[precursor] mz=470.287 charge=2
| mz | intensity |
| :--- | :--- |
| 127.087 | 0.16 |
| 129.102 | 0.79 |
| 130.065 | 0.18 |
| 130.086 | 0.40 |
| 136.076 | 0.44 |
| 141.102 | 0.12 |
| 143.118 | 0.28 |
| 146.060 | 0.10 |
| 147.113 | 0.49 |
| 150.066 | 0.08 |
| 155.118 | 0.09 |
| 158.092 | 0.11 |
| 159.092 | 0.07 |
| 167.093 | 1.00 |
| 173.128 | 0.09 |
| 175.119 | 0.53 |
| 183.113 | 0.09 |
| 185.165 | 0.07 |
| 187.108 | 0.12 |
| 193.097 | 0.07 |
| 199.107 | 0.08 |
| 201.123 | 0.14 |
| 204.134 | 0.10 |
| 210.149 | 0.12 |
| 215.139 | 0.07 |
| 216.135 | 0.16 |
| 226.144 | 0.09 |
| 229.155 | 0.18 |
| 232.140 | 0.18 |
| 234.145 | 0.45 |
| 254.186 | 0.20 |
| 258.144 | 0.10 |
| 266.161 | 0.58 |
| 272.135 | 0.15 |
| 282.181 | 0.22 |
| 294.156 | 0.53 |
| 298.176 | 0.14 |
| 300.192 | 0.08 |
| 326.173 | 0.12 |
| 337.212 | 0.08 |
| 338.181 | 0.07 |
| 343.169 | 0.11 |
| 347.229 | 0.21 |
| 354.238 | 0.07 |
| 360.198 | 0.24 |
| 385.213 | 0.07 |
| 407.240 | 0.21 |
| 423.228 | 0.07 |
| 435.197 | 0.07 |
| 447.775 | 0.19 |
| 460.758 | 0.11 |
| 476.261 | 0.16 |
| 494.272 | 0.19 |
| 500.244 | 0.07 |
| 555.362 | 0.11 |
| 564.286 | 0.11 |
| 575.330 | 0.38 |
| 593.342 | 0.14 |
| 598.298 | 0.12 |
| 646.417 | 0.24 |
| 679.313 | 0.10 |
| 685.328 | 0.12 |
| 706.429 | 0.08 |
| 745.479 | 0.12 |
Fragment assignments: y1-H2O (129.102) | y1-NH3 (130.086) | y1 (147.113) | a1 (167.093) | LS-CO internal (173.128) | LS-H2O internal (183.113) | SV internal (187.108) | LS internal (201.123) | y4-NH3 2+ (215.139) | y2-H2O (216.135) | y2 (234.145) | a2 (266.161) | VLS-H2O internal (282.181) | b2 (294.156) | VLS internal (300.192) | y3 (347.229) | b3 (407.240) | b4-H2O (476.261) | b4 (494.272) | b5-H2O (575.330) | b5 (593.342) | y6 (646.417) | b6 (706.429) | y7 (745.479)
Interpretation: (cam)-HVLSVLSK, about even, 50%; alternatively H(cam)VLSVLSK, about even, 40%

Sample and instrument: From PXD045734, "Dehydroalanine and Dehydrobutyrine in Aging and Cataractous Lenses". The material is from Homo sapiens. Lens regions homogenized and split into water-soluble, urea-soluble and urea-insoluble fractions; reduced, alkylated, trypsin-digested, STAGE-tip cleaned; nanoLC C18 90-min gradient, Q Exactive Plus, data-dependent HCD MS/MS. Recorded for this sample: material: lens fiber cells; extract: urea-insoluble fraction; lens region: cortex. Digest: trypsin. Fragmentation by HCD.